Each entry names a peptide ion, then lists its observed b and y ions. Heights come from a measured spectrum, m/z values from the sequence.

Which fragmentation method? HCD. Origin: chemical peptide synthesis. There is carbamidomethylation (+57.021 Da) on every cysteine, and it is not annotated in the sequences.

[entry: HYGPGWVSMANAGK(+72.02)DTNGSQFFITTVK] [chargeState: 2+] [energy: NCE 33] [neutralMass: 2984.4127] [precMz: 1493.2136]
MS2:
147.11 | 27 <y1>
246.18 | 27 <y2>
301.13 | 77 <b2>
347.23 | 45 <y3>
358.15 | 19 <b3>
448.28 | 68 <y4>
512.23 | 15 <b5>
561.36 | 39 <y5>
698.30 | 65 <b6>
708.43 | 35 <y6>
797.37 | 100 <b7>
855.50 | 22 <y7>
884.40 | 13 <b8>
1015.45 | 28 <b9>
1086.48 | 36 <b10>
1127.61 | 25 <y10>
1200.53 | 46 <b11>
1241.65 | 17 <y11>
1271.56 | 40 <b12>
1342.70 | 34 <y12>
1343.15 | 17 <y25(2+)>
1457.73 | 17 <y13>
1528.70 | 29 <b14>
1643.73 | 14 <b15>
1714.86 | 18 <y15>
1899.94 | 13 <y17>

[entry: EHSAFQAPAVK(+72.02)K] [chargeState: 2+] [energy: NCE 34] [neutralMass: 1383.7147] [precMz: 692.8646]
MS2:
147.11 | 82 <y1>
267.11 | 100 <b2>
347.23 | 86 <y2>
354.14 | 26 <b3>
425.18 | 14 <b4>
446.30 | 30 <y3>
572.25 | 24 <b5>
614.39 | 89 <y5>
685.42 | 32 <y6>
700.30 | 24 <b6>
771.34 | 25 <b7>
813.48 | 22 <y7>
960.55 | 23 <y8>
1031.59 | 29 <y9>
1118.62 | 53 <y10>

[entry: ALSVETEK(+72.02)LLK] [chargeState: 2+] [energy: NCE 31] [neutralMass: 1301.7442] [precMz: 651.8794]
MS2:
147.11 | 100 <y1>
185.13 | 68 <b2>
260.20 | 29 <y2>
272.16 | 25 <b3>
371.23 | 5 <b4>
373.28 | 14 <y3>
402.25 | 4 <y6(2+)>
500.27 | 52 <b5>
522.28 | 13 <b9(2+)>
573.40 | 9 <y4>
702.44 | 13 <y5>
803.49 | 63 <y6>
932.53 | 65 <y7>
1031.60 | 25 <y8>
1118.63 | 48 <y9>

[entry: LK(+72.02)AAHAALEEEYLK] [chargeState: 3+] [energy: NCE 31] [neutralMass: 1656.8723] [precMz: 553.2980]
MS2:
147.11 | 100 <y1>
260.20 | 63 <y2>
297.17 | 57 <b5(2+)>
314.21 | 27 <b2>
332.69 | 53 <b6(2+)>
341.18 | 4 <y5(2+)>
368.21 | 34 <b7(2+)>
385.24 | 15 <b3>
423.26 | 11 <y3>
456.28 | 44 <b4>
462.24 | 8 <y7(2+)>
533.28 | 3 <y9(2+)>
553.80 | 73 <b10(2+)>
593.34 | 5 <b5>
601.81 | 22 <y10(2+)>
618.32 | 56 <b11(2+)>
637.32 | 10 <y11(2+)>
672.84 | 8 <y12(2+)>
681.35 | 20 <y5>
735.41 | 13 <b7>
772.90 | 71 <y13(2+)>
810.39 | 40 <y6>
848.50 | 3 <b8>
923.47 | 30 <y7>
994.51 | 16 <y8>
1065.55 | 19 <y9>
1202.61 | 3 <y10>

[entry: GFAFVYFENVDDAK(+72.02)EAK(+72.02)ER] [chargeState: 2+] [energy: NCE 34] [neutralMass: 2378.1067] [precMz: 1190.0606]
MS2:
175.12 | 43 <y1>
205.10 | 39 <b2>
276.13 | 100 <b3>
304.16 | 27 <y2>
423.20 | 32 <b4>
504.28 | 14 <y3>
522.27 | 10 <b5>
575.31 | 37 <y4>
704.36 | 22 <y5>
904.47 | 18 <y6>
975.51 | 51 <y7>
1090.54 | 34 <y8>
1205.56 | 43 <y9>
1304.63 | 22 <y10>
1418.68 | 23 <y11>
1547.72 | 20 <y12>
1694.79 | 25 <y13>
1857.85 | 16 <y14>

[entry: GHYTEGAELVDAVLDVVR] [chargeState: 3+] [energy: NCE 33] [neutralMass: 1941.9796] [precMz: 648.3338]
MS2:
175.12 | 15 <y1>
195.09 | 10 <b2>
274.19 | 6 <y2>
301.19 | 1 <y5(2+)>
323.14 | 1 <b6(2+)>
358.15 | 9 <b3>
358.65 | 4 <b7(2+)>
373.26 | 27 <y3>
423.17 | 8 <b8(2+)>
459.20 | 5 <b4>
479.72 | 8 <b9(2+)>
488.28 | 35 <y4>
529.25 | 4 <b10(2+)>
586.76 | 3 <b11(2+)>
588.24 | 8 <b5>
601.37 | 66 <y5>
622.28 | 1 <b12(2+)>
645.26 | 8 <b6>
700.44 | 40 <y6>
716.30 | 24 <b7>
771.47 | 41 <y7>
845.34 | 90 <b8>
886.50 | 100 <y8>
958.43 | 45 <b9>
985.57 | 26 <y9>
1057.49 | 4 <b10>
1098.65 | 4 <y10>
1172.52 | 5 <b11>
1243.56 | 8 <b12>
1342.63 | 2 <b13>

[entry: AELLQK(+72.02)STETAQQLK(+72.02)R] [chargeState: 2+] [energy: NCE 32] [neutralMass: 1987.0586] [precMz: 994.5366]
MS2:
175.12 | 50 <y1>
201.09 | 93 <b2>
314.17 | 100 <b3>
375.24 | 21 <y2>
427.26 | 21 <b4>
472.26 | 10 <b8(2+)>
488.32 | 23 <y3>
555.31 | 14 <b5>
616.38 | 15 <y4>
717.38 | 1 <y11(2+)>
744.44 | 28 <y5>
755.43 | 17 <b6>
815.47 | 44 <y6>
907.48 | 4 <b15(2+)>
916.52 | 32 <y7>
1045.56 | 20 <y8>
1146.61 | 37 <y9>
1173.60 | 3 <b10>
1233.64 | 88 <y10>
1433.76 | 38 <y11>
1561.82 | 24 <y12>
1674.90 | 3 <y13>

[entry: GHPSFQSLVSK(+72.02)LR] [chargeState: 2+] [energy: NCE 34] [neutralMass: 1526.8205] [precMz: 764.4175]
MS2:
175.12 | 38 <y1>
195.09 | 78 <b2>
288.20 | 7 <y2>
371.17 | 5 <b7(2+)>
575.35 | 13 <y4>
667.38 | 10 <y11(2+)>
674.42 | 11 <y5>
874.54 | 30 <y7>
1002.59 | 16 <y8>
1149.66 | 14 <y9>
1236.69 | 20 <y10>
1333.75 | 100 <y11>

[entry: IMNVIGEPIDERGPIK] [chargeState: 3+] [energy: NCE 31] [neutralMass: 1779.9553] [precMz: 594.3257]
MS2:
147.11 | 36 <y1>
245.13 | 49 <b2>
260.20 | 1 <y2>
350.21 | 3 <y6(2+)>
357.25 | 2 <y3>
359.17 | 56 <b3>
407.72 | 1 <y7(2+)>
414.27 | 4 <y4>
458.24 | 18 <b4>
464.27 | 3 <y8(2+)>
512.79 | 100 <y9(2+)>
570.37 | 9 <y5>
571.33 | 3 <b5>
577.31 | 5 <y10(2+)>
605.82 | 66 <y11(2+)>
662.37 | 99 <y12(2+)>
684.35 | 3 <b12(2+)>
699.41 | 31 <y6>
711.90 | 16 <y13(2+)>
757.39 | 1 <b7>
761.39 | 2 <b14(2+)>
768.92 | 51 <y14(2+)>
814.44 | 16 <y7>
817.93 | 1 <b15(2+)>
834.44 | 18 <y15(2+)>
854.44 | 1 <b8>
927.53 | 7 <y8>
1024.58 | 88 <y9>
1082.56 | 1 <b10>
1153.62 | 7 <y10>
1210.64 | 48 <y11>
1323.73 | 17 <y12>

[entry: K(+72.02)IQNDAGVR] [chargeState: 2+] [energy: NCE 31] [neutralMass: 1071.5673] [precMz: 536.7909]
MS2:
175.12 | 7 <y1>
274.19 | 1 <y2>
314.21 | 12 <b2>
331.21 | 10 <y3>
371.69 | 6 <b6(2+)>
402.25 | 22 <y4>
436.73 | 2 <y8(2+)>
442.27 | 3 <b3>
517.27 | 7 <y5>
631.32 | 24 <y6>
759.37 | 100 <y7>
872.46 | 20 <y8>

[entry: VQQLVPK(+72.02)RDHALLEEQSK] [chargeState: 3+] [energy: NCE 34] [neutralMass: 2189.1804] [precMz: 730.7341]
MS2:
147.11 | 24 <y1>
228.13 | 56 <b2>
234.14 | 21 <y2>
356.19 | 38 <b3>
362.20 | 12 <y3>
367.19 | 3 <y6(2+)>
469.28 | 16 <b4>
491.25 | 14 <y4>
568.35 | 3 <b5>
620.29 | 16 <y5>
672.87 | 3 <b11(2+)>
729.41 | 4 <b12(2+)>
733.37 | 18 <y6>
811.93 | 100 <y13(2+)>
846.46 | 15 <y7>
861.46 | 38 <y14(2+)>
917.49 | 14 <y8>
918.00 | 28 <y15(2+)>
982.03 | 37 <y16(2+)>
1054.55 | 8 <y9>
1136.64 | 3 <b9>
1344.74 | 4 <b11>
1622.85 | 12 <y13>

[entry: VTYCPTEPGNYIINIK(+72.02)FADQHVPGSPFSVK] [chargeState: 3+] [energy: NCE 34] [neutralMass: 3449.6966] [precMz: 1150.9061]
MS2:
147.11 | 11 <y1>
201.12 | 6 <b2>
333.21 | 5 <y3>
364.19 | 6 <b3>
577.33 | 22 <y5>
721.39 | 6 <y7>
818.44 | 100 <y8>
1182.63 | 8 <y11>
1300.68 | 19 <y23(2+)>
1368.69 | 10 <y13>
1515.76 | 12 <y14>
1544.27 | 12 <y27(2+)>
1603.27 | 7 <b28(2+)>
1715.88 | 11 <y15>